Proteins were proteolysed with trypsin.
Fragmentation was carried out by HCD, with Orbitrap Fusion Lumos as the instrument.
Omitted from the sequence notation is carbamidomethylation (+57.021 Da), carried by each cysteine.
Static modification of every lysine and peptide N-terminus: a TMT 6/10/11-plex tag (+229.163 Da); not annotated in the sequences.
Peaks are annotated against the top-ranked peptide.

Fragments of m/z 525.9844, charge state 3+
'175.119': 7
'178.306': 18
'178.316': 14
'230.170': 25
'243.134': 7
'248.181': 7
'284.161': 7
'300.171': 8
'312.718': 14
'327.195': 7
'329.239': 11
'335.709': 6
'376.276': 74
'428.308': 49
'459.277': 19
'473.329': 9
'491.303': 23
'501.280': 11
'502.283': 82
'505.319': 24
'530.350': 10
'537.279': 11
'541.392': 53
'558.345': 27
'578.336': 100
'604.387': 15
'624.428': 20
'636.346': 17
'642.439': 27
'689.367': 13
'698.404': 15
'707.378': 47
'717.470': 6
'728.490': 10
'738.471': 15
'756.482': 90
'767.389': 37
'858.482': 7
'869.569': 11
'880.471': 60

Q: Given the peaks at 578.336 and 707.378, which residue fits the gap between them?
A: The peaks are 129.042 apart, matching glutamate (E) with residue mass 129.043.

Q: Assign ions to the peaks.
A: 376.276 (y1 +K), 491.303 (y2 +D), 578.336 (y3 +S), 707.378 (y4 +E), 329.239 (b1 +V), 428.308 (b2 +V), 541.392 (b3 +I), 642.439 (b4 +T), 756.482 (b5 +N), 869.569 (b6 +L), 689.367 (y4-H2O), 624.428 (b4-H2O), 738.471 (b5-H2O), 728.490 (a5), 243.134 (int(LE)), 230.170 (tag ion)

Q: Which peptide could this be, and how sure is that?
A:
- VVITNLESDK | very high
Apparently also in the isolation window: ASNPVIMVQAYR (3+), giving 175.119 (y1), 502.283 (b3), 537.279 (y4), 636.346 (y5), 698.404 (b5), 767.389 (y6), 880.471 (y7)